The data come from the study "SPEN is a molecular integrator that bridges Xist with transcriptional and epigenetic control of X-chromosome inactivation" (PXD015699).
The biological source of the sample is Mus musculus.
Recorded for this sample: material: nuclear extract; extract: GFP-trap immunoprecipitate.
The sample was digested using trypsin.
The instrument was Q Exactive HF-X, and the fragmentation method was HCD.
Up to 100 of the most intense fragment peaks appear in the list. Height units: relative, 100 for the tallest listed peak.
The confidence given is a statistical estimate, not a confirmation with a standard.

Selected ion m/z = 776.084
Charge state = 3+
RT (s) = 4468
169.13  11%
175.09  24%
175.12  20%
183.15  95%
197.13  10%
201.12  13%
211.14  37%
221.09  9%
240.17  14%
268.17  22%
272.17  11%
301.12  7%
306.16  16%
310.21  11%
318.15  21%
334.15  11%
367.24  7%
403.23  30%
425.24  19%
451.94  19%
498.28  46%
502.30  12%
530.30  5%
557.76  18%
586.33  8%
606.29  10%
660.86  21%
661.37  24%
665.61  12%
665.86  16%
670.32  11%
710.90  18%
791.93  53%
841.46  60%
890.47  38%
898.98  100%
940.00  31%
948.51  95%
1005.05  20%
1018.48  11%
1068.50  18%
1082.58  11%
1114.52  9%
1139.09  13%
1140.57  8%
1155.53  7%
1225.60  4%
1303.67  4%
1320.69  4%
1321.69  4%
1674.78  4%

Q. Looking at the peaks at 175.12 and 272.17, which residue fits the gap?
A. Observed difference: 97.05. Matching residue: proline (P). Residue mass: 97.05.

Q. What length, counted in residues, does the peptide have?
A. Length: 19 residues.

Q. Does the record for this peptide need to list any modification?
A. No, none to report.

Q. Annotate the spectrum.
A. 898.98 [y(14)(2+)]; 948.51 [y(15)(2+)]; 183.15 [internal-PI-28]; 841.46 [y(13)(2+)]; 791.93 [y(12)(2+)]; 498.28 [y(7)(2+)]; 890.47 [y(14)-17(2+)]; 211.14 [internal-PI]; 940.00 [y(15)-17(2+)]; 661.37 [y(10)(2+) isotope]; 268.17 [internal-GPI]; 660.86 [y(10)(2+)]; 318.15 [b(3)]; 1005.05 [y(16)(2+)]; 175.12 [y(1)]; 425.24 [internal-PIVD]; 502.30 [a(5)]; 310.21 [internal-PIV]; 169.13 [internal-VP-28]; 272.17 [y(2)]; 197.13 [internal-VP]; 221.09 [b(2)]; 530.30 [b(5)]

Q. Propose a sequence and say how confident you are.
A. YGPIVDVYVPLDFYTRRPR
Assignment confidence: very strong, 99%

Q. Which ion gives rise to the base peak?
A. You are looking at y(14)(2+) at m/z 898.98, which corresponds to the last 14 residues (DVYVPLDFYTRRPR), charge 2+.

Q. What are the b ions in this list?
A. b2, b3 and b5.

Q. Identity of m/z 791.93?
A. Assignment for m/z 791.93: y(12)(2+), i.e. the last 12 residues (YVPLDFYTRRPR), charge 2+.